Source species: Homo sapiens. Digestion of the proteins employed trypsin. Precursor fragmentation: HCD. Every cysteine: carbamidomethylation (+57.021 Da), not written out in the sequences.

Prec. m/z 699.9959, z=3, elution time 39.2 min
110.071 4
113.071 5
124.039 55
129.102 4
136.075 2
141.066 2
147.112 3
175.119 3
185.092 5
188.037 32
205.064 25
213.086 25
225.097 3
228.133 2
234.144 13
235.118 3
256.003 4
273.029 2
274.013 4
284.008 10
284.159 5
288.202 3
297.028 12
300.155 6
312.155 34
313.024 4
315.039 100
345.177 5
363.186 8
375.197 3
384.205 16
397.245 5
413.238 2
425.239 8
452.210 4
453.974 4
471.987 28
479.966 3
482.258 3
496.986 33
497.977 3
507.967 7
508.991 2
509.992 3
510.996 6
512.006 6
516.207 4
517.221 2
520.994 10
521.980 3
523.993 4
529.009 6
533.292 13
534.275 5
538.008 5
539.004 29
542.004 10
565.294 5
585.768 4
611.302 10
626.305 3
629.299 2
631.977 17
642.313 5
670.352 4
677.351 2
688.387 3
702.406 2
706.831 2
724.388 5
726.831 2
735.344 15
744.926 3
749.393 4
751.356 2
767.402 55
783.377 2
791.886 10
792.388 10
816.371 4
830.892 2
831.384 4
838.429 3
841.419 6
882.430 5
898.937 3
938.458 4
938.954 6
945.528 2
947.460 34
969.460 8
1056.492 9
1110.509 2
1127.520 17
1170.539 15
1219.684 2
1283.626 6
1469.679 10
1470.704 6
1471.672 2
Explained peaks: {"imm(H)": 110.071, "y1-H2O": 129.102, "b2-CH4SO": 141.066, "y1": 147.112, "b2": 205.064, "y2": 234.144, "int. LGE": 300.155, "int. PDV": 312.155, "y3-H2O": 345.177, "y3": 363.186, "y7-H2O²⁺": 375.197, "y7²⁺": 384.205, "int. LGEL": 413.238, "int. PDVL": 425.239, "b5-CH4SO": 452.210, "int. PDVLG": 482.258, "b5": 516.207, "y5": 533.292, "b6-CH4SO": 565.294, "y11²⁺": 585.768, "int. PDVLGE": 611.302, "b6": 629.299, "y18³⁺": 631.977, "y12²⁺": 642.313, "y6": 670.352, "y13²⁺": 706.831, "y14-NH3²⁺": 726.831, "y14²⁺": 735.344, "y7-H2O": 749.393, "b8-CH4SO": 751.356, "y7": 767.402, "y15-NH3²⁺": 783.377, "y15²⁺": 791.886, "y15²⁺ 13C": 792.388, "y16²⁺": 841.419, "y8": 882.430, "y17²⁺": 898.937, "y18-H2O²⁺": 938.458, "y18-NH3²⁺": 938.954, "y18²⁺": 947.460, "y9": 969.460, "y10": 1056.492, "y11": 1170.539, "y12": 1283.626, "y14": 1469.679}
Best match: GM(ox)PDVLGELNSSDPHGIESK, probability 99%
Intensity explained: 45%
Bond coverage: 17 of 19
Source protein: Transcription factor RelB (RELB, Q01201)
Taxon: Homo sapiens
Precursor neutral mass: 2096.966 Da
Order taken from the database: G1-M2, G16-I17